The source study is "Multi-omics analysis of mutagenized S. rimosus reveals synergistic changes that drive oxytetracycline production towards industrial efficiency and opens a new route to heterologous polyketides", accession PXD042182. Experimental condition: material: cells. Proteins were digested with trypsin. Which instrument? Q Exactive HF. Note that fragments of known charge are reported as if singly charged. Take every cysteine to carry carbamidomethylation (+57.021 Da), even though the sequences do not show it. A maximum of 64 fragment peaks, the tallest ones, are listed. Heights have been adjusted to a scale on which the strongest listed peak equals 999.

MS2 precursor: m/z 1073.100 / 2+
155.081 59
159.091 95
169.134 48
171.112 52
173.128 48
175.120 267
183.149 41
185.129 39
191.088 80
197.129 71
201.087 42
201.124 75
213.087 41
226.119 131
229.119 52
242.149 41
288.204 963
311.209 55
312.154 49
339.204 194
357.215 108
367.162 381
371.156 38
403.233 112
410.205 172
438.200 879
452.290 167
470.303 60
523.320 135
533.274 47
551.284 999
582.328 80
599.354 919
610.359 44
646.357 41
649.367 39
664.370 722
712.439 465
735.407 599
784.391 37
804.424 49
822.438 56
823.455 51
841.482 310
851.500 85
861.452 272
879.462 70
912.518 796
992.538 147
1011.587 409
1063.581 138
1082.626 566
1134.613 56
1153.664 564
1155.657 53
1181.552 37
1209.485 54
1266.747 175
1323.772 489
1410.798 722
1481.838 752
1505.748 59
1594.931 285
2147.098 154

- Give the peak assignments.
  175.12 [y1]; 288.20 [y2]; 403.23 [y3]; 599.35 [y5]; 712.44 [y6]; 841.48 [y7]; 912.52 [y8]; 1011.59 [y9]; 1082.63 [y10]; 1153.66 [y11]; 1266.75 [y12]; 1323.77 [y13]; 1410.80 [y14]; 1481.84 [y15]; 1594.93 [y16]; 213.09 [b2]; 367.16 [b4]; 438.20 [b5]; 551.28 [b6]; 664.37 [b7]; 735.41 [b8]; 822.44 [b9]; 879.46 [b10]; 992.54 [b11]; 1063.58 [b12]; 1134.61 [b13]; 582.33 [y5-NH3]; 533.27 [b6-H2O]; 646.36 [b7-H2O]; 804.42 [b9-H2O]; 861.45 [b10-H2O]; 410.21 [a5]; 155.08 [internal PG]; 169.13 [internal PV-CO]; 171.11 [internal GL]; 185.13 [internal AL]; 197.13 [internal PV]; 201.09 [internal AE]; 201.12 [internal DL-CO]; 226.12 [internal PGA]; 229.12 [internal DL]; 242.15 [internal GAL]; 312.15 [internal PVD]; 339.20 [internal PGAL]; 452.29 [internal PGALL]

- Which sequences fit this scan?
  {"[Gln->pyro-Glu]-QTPGALLASGLAAVAELPVDLR": "high, 99%"}